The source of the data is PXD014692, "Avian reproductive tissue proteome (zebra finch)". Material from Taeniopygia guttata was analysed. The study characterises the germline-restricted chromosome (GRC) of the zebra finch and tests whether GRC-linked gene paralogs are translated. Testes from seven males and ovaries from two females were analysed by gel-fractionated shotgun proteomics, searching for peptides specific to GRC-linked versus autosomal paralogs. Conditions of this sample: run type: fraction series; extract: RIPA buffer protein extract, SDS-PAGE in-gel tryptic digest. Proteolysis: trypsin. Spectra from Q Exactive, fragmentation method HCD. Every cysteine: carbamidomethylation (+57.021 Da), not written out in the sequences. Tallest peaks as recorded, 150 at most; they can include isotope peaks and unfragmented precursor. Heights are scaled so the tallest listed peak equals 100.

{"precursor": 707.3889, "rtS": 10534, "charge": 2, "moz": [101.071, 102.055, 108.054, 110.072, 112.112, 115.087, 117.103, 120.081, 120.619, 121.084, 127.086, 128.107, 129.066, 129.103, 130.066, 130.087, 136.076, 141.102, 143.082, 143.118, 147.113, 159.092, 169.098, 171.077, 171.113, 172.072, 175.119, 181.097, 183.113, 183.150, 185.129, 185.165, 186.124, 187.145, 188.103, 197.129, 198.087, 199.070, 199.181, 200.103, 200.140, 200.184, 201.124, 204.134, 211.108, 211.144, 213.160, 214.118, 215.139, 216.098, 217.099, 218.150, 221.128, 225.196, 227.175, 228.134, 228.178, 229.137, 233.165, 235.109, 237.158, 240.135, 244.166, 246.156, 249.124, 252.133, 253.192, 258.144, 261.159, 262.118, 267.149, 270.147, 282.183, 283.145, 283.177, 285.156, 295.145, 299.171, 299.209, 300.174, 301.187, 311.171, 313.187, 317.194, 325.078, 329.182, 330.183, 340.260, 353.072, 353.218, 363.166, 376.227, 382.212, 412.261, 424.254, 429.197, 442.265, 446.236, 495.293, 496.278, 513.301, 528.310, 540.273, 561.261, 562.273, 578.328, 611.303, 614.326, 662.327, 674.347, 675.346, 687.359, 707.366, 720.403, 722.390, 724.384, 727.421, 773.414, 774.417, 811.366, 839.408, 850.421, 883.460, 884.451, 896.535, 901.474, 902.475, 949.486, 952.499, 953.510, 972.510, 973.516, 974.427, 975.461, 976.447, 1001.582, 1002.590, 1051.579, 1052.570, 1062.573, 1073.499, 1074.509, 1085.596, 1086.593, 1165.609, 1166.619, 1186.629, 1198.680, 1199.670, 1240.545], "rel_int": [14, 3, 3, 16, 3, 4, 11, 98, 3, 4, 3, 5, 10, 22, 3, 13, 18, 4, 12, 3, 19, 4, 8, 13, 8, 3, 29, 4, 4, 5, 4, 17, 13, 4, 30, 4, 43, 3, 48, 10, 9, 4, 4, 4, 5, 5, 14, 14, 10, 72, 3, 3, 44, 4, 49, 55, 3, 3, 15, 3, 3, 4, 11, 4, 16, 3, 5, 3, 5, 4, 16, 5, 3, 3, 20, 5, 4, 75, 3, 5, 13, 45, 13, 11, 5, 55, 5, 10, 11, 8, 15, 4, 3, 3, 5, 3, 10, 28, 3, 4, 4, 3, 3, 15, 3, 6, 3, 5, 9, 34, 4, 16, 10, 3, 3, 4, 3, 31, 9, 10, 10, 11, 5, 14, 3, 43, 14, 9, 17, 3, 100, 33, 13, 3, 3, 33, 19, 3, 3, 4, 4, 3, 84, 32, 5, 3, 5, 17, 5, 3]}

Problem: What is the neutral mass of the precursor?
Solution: The value is 1412.763 Da, the product of (m/z − 1.00728) and 2.

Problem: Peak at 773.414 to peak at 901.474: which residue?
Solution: Spacing 128.060 -> glutamine (Q), residue mass 128.059.

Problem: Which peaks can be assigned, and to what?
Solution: 175.119 is y1, 246.156 is y2, 317.194 is y3, 446.236 is y4, 561.261 is y5, 674.347 is y6, 773.414 is y7, 901.474 is y8, 972.510 is y9, 1085.596 is y10, 1198.680 is y11, 216.098 is b2, 329.182 is b3, 442.265 is b4, 513.301 is b5, 883.460 is y8-H2O, 884.451 is y8-NH3, 198.087 is b2-H2O, 199.070 is b2-NH3, 311.171 is b3-H2O, 424.254 is b4-H2O, 495.293 is b5-H2O, 496.278 is b5-NH3, 188.103 is a2, 301.187 is a3, 115.087 is internal-AA-CO, 143.082 is internal-AA, 185.129 is internal-LA, 185.165 is internal-VL-CO, 187.145 is internal-TI-CO, 197.129 is internal-TI-H2O, 199.181 is internal-IL-CO, 200.103 is internal-AQ, 200.140 is internal-QV-CO, 213.160 is internal-VL, 215.139 is internal-TI, 227.175 is internal-IL, 228.134 is internal-QV, 299.171 is internal-AQV, 313.187 is internal-LAQ, 429.197 is internal-LDQ(deam)A, 101.071 is imm. Q, 200.184 is internal-IL-CO 13C, 217.099 is b2 13C, 228.178 is internal-IL 13C, 229.137 is internal-QV 13C, 300.174 is internal-AQV 13C, 330.183 is b3 13C, 675.346 is y6 13C, 774.417 is y7 13C, 902.475 is y8 13C, 973.516 is y9 13C, 1086.593 is y10 13C

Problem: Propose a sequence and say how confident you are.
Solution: NTILAQVLDQ(deam)AAR (0.99)

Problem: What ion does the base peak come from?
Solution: The peak at m/z 972.510 comes from y9, that is, the last 9 residues (AQVLDQAAR), charge 1+.